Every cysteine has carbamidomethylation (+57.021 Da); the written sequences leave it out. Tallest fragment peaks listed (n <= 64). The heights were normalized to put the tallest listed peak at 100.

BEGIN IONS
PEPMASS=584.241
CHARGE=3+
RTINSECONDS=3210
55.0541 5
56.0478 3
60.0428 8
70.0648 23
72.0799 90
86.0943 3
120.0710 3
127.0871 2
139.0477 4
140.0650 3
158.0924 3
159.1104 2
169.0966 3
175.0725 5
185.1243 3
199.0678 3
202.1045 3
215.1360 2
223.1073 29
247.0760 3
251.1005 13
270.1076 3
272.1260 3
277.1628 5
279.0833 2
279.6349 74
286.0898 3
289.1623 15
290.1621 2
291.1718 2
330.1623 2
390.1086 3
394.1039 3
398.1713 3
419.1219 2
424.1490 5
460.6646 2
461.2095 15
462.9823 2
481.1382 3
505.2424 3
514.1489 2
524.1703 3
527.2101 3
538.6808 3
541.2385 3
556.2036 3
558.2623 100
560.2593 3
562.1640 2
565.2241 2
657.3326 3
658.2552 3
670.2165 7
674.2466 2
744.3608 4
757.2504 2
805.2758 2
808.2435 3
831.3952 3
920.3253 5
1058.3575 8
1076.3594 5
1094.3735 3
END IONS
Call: SYFEM[+15.9949]MDSSVPGDNR (0.50); SYFEMM[+15.9949]DSSVPGDNR (0.45)
Precursor neutral mass: 1749.701 Da
Annotation (top candidate): 289.1623 -> y2, 461.2095 -> y4, 558.2623 -> y5, 279.6349 -> y5++, 657.3326 -> y6, 744.3608 -> y7, 831.3952 -> y8, 251.1005 -> b2, 398.1713 -> b3, 527.2101 -> b4, 674.2466 -> b5, 805.2758 -> b6, 920.3253 -> b7, 1094.3735 -> b9, 158.0924 -> y1-NH3, 541.2385 -> y5-NH3, 1076.3594 -> b9-H2O, 223.1073 -> a2, 175.0725 -> internal-SS, 247.0760 -> internal-MD, 270.1076 -> internal-PGD, 279.0833 -> internal-M[+15.9949]M, 481.1382 -> internal-M[+15.9949]MDS, 70.0648 -> immonium P, 72.0799 -> immonium V

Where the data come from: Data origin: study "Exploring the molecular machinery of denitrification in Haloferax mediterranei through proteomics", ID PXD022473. Sample from Haloferax mediterranei ATCC 33500. Membrane pellet solubilised with Triton X-100, enriched by DEAE-Sepharose then Q-Sepharose; TCA precipitation, reduction, alkylation, trypsin in-solution digestion, C18 desalting; Agilent 1290 LC with AdvanceBio peptide mapping column, 6550 QTOF, positive ESI, Auto MS/MS top 20. Sample details: strain: R-4 (ATCC 33500); material: membrane fraction (detergent micelles); genotype: wild type; treatment: anaerobic with 50 mM nitrate (denitrifying); time: 6 days anaerobic incubation; medium: 20% salt water with 0.5% yeast extract; extract: Triton X-100 solubilised membrane proteins; method: reversed-phase peptide LC, positive ESI QTOF, Auto MS/MS. Digest: trypsin. The technique used to fragment the peptides was CID.